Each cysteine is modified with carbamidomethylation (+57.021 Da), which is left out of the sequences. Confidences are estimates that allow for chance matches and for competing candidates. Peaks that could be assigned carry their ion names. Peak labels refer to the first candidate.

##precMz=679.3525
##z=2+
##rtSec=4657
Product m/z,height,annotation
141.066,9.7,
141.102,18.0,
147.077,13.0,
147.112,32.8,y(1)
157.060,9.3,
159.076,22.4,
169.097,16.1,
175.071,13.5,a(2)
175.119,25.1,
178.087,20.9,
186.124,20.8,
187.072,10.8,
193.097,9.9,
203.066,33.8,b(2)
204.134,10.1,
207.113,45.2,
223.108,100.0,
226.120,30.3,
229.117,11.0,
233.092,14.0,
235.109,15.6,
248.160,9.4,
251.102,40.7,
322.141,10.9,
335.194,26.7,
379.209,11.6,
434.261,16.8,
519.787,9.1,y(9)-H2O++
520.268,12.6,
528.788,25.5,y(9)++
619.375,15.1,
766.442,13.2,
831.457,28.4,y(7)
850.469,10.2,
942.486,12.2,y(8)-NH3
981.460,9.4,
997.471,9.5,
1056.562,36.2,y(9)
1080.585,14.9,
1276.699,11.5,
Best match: SDVPQNTLDQIK
Confidence in the match: 70%
Observed mass: 1356.690 Da

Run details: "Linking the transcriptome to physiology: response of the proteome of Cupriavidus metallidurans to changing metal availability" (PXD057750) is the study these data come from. The sample derives from Cupriavidus metallidurans CH34. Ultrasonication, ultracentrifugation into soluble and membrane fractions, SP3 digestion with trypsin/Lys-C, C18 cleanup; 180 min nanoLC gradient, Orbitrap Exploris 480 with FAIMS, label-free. The sample: medium: Tris-buffered mineral salt medium with sodium gluconate. Proteins were digested with trypsin. Note that the data were acquired on Orbitrap Exploris 480 with HCD fragmentation.